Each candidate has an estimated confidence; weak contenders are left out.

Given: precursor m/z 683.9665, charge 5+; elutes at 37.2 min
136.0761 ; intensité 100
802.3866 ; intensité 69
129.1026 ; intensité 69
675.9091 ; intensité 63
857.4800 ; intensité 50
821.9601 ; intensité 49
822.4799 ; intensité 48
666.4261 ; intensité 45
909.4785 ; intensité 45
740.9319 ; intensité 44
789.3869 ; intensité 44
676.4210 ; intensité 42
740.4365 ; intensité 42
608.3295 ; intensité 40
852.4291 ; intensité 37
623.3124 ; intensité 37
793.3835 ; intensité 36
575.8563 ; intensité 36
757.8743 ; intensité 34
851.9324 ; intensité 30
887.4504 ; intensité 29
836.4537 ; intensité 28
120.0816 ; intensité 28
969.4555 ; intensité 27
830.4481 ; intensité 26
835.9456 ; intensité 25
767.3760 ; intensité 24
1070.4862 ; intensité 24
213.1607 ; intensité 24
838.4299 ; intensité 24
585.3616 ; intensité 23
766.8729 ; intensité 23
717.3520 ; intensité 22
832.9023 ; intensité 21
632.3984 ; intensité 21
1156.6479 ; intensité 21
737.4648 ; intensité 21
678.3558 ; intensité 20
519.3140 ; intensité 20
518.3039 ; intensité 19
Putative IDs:
1. VDSAHLPTKYGDFTAVAYESLLDGKGHLALVK, 0.90
Chemical formula: C156H243N39O47; Precursor mass error: +4.0 ppm; Cleavages seen: 11 of 31; Precursor neutral mass: 3414.796 Da; Order taken from the database: V1-L6, P7-T14, D23-K25, G26-K32
Peaks accounted for:
m/z 136.0761: imm(Y)
m/z 802.3866: b_15++
m/z 129.1026: y_1-H2O+
m/z 675.9091: y_13++
m/z 857.4800: y_16++
m/z 821.9601: y_15++
m/z 740.9319: y_14++ 13C
m/z 740.4365: y_14++
m/z 852.4291: b_16++ 13C
m/z 623.3124: b_6+
m/z 793.3835: b_15-H2O++
m/z 575.8563: y_11++
m/z 757.8743: b_14-H2O++
m/z 851.9324: b_16++
m/z 887.4504: b_17++
m/z 120.0816: imm(F)
m/z 767.3760: b_14++ 13C
m/z 213.1607: internal LV
m/z 766.8729: b_14++
m/z 632.3984: y_12++
m/z 737.4648: y_7+
m/z 519.3140: y_10++

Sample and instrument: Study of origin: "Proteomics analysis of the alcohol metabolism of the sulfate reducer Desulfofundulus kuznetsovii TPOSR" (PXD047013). This sample is of Desulfofundulus sp. TPOSR origin. Conditions of this sample: strain: TPOSR (DSM 110707); genome: GCF_011393055.1; material: cells; treatment: lactate (20 mM) as electron donor; time: mid-exponential phase. Proteolytic enzyme: trypsin. Instrument: Orbitrap Exploris 480, HCD.